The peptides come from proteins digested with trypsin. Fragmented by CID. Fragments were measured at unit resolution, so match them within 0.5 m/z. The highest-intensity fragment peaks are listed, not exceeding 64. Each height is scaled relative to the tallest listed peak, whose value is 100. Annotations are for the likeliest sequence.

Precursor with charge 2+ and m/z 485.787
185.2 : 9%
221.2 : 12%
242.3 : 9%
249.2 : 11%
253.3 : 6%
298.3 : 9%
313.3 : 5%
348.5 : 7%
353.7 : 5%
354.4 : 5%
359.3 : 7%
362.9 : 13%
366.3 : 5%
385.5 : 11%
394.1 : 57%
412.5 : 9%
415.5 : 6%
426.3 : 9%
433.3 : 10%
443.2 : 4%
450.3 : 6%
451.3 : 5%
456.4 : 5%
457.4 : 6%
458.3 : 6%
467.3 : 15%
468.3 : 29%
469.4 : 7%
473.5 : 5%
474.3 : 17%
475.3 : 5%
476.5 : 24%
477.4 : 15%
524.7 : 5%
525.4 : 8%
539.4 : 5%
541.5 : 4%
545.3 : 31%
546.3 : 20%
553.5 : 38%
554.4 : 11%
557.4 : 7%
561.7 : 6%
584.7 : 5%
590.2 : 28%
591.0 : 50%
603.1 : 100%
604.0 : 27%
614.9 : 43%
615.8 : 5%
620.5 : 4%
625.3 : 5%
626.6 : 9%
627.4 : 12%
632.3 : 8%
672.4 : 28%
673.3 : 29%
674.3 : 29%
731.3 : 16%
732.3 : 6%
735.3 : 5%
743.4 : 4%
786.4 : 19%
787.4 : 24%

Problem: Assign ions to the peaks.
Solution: y7++ at 394.1 | y5 at 545.3 | y6 at 673.3 | y7 at 786.4 | y4 at 474.3 | b2 at 185.2 | b4 at 426.3 | b3 at 298.3 | y3 at 359.3 | y4 isotope at 475.3

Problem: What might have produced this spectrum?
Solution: LALQADLAR
Certainty: almost certain

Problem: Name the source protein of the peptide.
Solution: Uncharacterized protein (CHLRE_12g493550v5, A0A2K3D1T8), residues 1504 to 1512.

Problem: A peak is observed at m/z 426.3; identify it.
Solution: m/z 426.3 = b4; the first 4 residues (LALQ), charge 1+.